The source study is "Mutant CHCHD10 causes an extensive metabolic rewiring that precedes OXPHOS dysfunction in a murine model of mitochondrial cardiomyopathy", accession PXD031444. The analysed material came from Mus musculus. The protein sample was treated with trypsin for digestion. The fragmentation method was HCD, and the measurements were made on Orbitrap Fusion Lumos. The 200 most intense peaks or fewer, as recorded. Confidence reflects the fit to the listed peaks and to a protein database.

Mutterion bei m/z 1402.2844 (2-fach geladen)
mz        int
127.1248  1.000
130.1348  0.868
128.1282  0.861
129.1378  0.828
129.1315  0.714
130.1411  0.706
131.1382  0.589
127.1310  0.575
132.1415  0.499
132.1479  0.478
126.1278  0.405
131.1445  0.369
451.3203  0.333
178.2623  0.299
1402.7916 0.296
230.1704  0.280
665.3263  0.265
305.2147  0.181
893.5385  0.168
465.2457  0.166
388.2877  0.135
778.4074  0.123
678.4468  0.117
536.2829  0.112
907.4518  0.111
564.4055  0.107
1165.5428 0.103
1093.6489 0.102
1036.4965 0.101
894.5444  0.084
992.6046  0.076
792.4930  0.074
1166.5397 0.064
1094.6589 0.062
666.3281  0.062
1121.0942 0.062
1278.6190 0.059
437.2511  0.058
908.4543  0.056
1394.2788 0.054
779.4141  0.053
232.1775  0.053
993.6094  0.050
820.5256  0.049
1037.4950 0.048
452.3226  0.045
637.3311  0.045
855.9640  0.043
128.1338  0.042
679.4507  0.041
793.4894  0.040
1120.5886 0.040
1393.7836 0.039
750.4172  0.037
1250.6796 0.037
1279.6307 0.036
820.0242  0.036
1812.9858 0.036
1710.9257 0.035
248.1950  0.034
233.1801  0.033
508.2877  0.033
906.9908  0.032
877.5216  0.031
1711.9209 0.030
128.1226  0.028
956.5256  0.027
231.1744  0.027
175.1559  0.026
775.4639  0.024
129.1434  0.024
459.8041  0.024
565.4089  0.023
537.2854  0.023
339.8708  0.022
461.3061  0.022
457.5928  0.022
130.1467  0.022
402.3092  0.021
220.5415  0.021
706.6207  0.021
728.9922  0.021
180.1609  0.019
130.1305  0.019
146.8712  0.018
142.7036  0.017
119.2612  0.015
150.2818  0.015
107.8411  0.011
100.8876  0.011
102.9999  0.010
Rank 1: [+304.2071]-C[+57.0215]AELEEELK[+304.2071]TVTNNLK[+304.2071], 0.99
Share of listed intensity explained: 88% | Residues the ladder does not order: none
Annotation: 126.1278 (reporter); 127.1248 (reporter); 127.1310 (reporter); 128.1226 (reporter); 128.1282 (reporter); 128.1338 (reporter); 129.1315 (reporter); 129.1378 (reporter); 129.1434 (reporter); 130.1305 (reporter); 130.1348 (reporter); 130.1411 (reporter); 130.1467 (reporter); 131.1382 (reporter); 131.1445 (reporter); 132.1415 (reporter); 132.1479 (reporter); 305.2147 (cleaved tag); 437.2511 (a1); 451.3203 (y1); 452.3226 (y1 iso1); 465.2457 (b1); 508.2877 (a2); 536.2829 (b2); 537.2854 (b2 iso1); 564.4055 (y2); 565.4089 (y2 iso1); 637.3311 (a3); 665.3263 (b3); 666.3281 (b3 iso1); 678.4468 (y3); 679.4507 (y3 iso1); 750.4172 (a4); 775.4639 (y4-NH3); 778.4074 (b4); 779.4141 (b4 iso1); 792.4930 (y4); 793.4894 (y4 iso1); 820.0242 (y9++); 820.5256 (y9++ iso1); 855.9640 (b9++); 893.5385 (y5); 894.5444 (y5 iso1); 907.4518 (b5); 908.4543 (b5 iso1); 992.6046 (y6); 993.6094 (y6 iso1); 1036.4965 (b6); 1037.4950 (b6 iso1); 1093.6489 (y7); 1094.6589 (y7 iso1); 1120.5886 (b14++); 1121.0942 (b14++ iso1); 1165.5428 (b7); 1166.5397 (b7 iso1); 1278.6190 (b8); 1279.6307 (b8 iso1); 1393.7836 (prec-NH3++); 1394.2788 (prec-NH3++ iso1); 1710.9257 (b9); 1711.9209 (b9 iso1)